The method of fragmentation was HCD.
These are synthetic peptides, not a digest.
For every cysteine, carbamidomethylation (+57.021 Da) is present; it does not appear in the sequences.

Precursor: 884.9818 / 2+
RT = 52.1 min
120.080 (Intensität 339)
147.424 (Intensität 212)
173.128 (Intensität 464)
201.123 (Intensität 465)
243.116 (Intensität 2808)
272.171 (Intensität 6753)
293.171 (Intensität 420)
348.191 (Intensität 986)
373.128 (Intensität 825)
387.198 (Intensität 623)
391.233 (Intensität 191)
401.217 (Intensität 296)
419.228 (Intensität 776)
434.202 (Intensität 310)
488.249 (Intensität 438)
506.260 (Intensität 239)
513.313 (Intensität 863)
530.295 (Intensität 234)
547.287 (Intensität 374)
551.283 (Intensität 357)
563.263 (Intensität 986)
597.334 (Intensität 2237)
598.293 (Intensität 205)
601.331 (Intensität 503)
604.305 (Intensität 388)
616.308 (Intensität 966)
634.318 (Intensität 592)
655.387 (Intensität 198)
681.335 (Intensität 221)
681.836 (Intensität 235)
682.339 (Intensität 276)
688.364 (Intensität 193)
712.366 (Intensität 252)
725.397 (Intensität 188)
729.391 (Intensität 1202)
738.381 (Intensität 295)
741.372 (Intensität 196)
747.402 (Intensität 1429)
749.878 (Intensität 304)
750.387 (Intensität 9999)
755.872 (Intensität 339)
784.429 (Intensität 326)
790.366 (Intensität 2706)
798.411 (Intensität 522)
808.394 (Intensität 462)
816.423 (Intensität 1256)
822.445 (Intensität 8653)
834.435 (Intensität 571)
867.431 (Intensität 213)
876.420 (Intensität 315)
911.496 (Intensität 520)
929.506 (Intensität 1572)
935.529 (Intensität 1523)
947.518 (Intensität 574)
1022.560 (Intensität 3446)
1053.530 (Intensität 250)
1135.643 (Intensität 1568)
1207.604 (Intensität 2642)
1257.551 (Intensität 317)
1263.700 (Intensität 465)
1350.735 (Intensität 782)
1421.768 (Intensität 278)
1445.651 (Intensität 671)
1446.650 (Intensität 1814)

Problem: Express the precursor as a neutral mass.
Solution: Evaluating 2 × (m/z − 1.00728) gives 1767.949 Da.

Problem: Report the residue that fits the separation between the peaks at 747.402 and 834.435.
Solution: Here the gap is 87.033, a match for serine (S) with its residue mass of 87.032.

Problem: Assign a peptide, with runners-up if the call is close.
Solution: SIFASQLSLPQPLDPR (0.99)

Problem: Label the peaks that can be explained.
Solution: immonium F (120.080), a2 (173.128), b2 (201.123), y2 (272.171), b3 (348.191), y3 (387.198), a4 (391.233), b4-H2O (401.217), b4 (419.228), internal-FASQ (434.202), b5-H2O (488.249), b5 (506.260), internal-PQPLD (551.283), y5 (597.334), b6-H2O (616.308), b6 (634.318), y6 (725.397), b7-H2O (729.391), b7 (747.402), b8-H2O (816.423), y7 (822.445), b8 (834.435), b9-H2O (929.506), y8 (935.529), b9 (947.518), y9 (1022.560), y10 (1135.643), y11 (1263.700), y12 (1350.735), y13 (1421.768)

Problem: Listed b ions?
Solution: b2, b3, b4, b5, b6, b7, b8 and b9.

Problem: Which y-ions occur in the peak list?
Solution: y2, y3, y5, y6, y7, y8, y9, y10, y11, y12 and y13.

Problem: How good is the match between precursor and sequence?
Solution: The theoretical m/z is 884.9832, which gives an error of -1.6 ppm.